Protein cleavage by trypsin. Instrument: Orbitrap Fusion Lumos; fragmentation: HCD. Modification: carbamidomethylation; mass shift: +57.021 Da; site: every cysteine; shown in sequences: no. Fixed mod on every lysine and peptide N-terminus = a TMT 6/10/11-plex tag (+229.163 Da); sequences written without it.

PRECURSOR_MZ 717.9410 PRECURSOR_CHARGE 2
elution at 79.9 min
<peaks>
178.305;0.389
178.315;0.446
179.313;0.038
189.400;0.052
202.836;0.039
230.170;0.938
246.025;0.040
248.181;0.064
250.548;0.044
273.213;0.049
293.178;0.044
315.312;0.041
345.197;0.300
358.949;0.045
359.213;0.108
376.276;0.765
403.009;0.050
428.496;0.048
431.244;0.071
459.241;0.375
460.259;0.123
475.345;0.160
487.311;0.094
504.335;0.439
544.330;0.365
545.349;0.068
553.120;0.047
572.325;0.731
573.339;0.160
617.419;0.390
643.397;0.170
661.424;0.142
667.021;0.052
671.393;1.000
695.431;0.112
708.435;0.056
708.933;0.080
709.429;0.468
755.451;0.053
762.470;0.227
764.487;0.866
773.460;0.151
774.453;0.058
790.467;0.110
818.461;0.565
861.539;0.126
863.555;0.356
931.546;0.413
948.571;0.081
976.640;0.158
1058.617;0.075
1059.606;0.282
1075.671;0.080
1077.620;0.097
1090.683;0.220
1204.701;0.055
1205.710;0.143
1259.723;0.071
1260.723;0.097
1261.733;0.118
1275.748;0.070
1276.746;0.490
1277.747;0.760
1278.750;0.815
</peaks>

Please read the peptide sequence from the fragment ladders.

The 2+ precursor ion, m/z 717.9410, has neutral mass 1433.867 Da.

y ladder from the C-terminus, baseline water + proton = 19.018:
y1 376.276: +357.258 = K(+229.16)
y2 504.335: +128.059 = Q
y3 617.419: +113.084 = L/I
y4 764.487: +147.068 = F
y5 863.555: +99.068 = V
y6 976.640: +113.085 = L/I
y7 1090.683: +114.043 = N
The whole peptide (MH+) lies 344.19 above the last y ion, matching D with the terminal +229.16

From the N-terminus, the b series, with one proton (1.007) as its origin:
b1 345.197: +344.190 = D with the terminal +229.16
b2 459.241: +114.044 = N
b3 572.325: +113.084 = L/I
b4 671.393: +99.068 = V
b5 818.461: +147.068 = F
b6 931.546: +113.085 = L/I
b7 1059.606: +128.060 = Q
Gap between the last b ion and the whole peptide (MH+, less water): 357.26 = K(+229.16)

The matched sequence, DNLVFLQK, has a theoretical mass of 1433.865 Da. Telling L from I takes more than these masses.

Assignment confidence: 99%
Peak labels: cleaved tag (230.170) | b1 (345.197) | y1 (376.276) | a2 (431.244) | b2 (459.241) | y2-NH3 (487.311) | y2 (504.335) | a3 (544.330) | b3 (572.325) | y3 (617.419) | a4 (643.397) | b4 (671.393) | precursor-H2O++ (708.933) | precursor-NH3++ (709.429) | y4 (764.487) | a5 (790.467) | b5 (818.461) | y5 (863.555) | b6 (931.546) | y6 (976.640) | b7 (1059.606) | y7 (1090.683)
Probable co-eluting peptide: ETIVTWVK [z=2] - b2 (460.259) | y2 (475.345) | y3 (661.424) | y4 (762.470) | b5 (773.460) | y5 (861.539) | y7 (1075.671)